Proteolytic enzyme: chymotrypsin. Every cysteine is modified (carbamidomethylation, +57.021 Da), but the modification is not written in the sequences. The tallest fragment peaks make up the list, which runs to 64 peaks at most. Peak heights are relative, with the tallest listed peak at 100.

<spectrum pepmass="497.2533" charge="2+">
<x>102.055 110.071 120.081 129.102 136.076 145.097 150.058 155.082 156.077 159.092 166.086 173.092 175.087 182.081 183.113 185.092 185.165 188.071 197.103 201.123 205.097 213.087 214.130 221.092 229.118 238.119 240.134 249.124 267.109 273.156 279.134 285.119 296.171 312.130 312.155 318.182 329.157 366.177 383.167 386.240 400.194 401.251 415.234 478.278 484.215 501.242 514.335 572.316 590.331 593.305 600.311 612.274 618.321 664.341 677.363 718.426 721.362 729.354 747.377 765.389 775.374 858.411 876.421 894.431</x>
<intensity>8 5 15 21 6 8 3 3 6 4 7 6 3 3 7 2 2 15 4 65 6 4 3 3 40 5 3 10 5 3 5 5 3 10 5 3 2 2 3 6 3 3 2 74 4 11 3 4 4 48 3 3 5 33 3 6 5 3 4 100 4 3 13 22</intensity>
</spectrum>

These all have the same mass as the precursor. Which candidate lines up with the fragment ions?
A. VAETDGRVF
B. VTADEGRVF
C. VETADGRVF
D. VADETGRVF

C, i.e. VETADGRVF.

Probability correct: 99%
Ions assigned:
166.09,y1
478.28,y4
593.31,y5
664.34,y6
765.39,y7
894.43,y8
229.12,b2
729.35,b7
747.38,y7-H2O
876.42,y8-H2O
312.16,b3-H2O
201.12,a2
145.10,internal TA-CO
155.08,internal TA-H2O
173.09,internal TA
214.13,internal GR
329.16,internal DGR
400.19,internal ADGR
102.06,Imm-E
120.08,Imm-F